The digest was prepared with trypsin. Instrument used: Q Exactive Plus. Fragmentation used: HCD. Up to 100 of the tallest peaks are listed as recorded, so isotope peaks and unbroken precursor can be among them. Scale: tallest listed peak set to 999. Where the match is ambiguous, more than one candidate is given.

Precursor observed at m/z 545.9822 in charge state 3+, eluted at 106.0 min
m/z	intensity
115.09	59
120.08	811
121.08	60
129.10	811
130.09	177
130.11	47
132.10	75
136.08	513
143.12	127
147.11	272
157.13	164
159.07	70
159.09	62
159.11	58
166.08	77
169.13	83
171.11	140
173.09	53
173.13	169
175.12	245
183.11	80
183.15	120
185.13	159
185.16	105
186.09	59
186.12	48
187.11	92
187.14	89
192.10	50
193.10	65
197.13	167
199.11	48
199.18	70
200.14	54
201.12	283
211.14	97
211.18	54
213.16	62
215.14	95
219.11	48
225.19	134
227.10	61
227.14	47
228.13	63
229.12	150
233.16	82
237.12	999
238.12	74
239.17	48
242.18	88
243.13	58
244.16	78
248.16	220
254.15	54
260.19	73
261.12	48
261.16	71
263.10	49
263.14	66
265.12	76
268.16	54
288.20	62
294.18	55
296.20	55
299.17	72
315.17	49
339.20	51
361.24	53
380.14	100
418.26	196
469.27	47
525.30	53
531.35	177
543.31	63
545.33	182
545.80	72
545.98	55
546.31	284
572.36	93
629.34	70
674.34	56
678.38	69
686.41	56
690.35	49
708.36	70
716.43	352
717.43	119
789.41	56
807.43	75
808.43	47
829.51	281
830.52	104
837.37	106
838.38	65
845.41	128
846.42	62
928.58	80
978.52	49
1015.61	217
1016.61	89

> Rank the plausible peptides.
* TYDLKSVLGQLGITK 0.99

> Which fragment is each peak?
129.10 is y1-H2O | 130.09 is y1-NH3 | 130.11 is y1-H2O 13C | 136.08 is Imm-Y | 147.11 is y1 | 201.12 is y4-NH3(2+) | 237.12 is a2 | 238.12 is a2 13C | 248.16 is y2 | 265.12 is b2 | 299.17 is internal-LGQ | 361.24 is y3 | 380.14 is b3 | 418.26 is y4 | 531.35 is y5 | 545.98 is precursor(3+) | 572.36 is y11(2+) | 629.34 is b12-H2O(2+) | 686.41 is y13(2+) | 690.35 is b6-H2O | 708.36 is b6 | 716.43 is y7 | 717.43 is y7 13C | 789.41 is b7-H2O | 807.43 is b7 | 808.43 is b7 13C | 829.51 is y8 | 830.52 is y8 13C | 928.58 is y9 | 1015.61 is y10 | 1016.61 is y10 13C

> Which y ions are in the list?
y1, y2, y3, y4, y5, y7, y8, y9, y10, y11 and y13.

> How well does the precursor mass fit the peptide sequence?
m/z (calc) = 545.9821; error = +0.3 ppm.

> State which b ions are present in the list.
b2, b3, b6 and b7.

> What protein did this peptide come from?
Alpha-1-antitrypsin (SERPINA1, P01009), residues 320 to 334.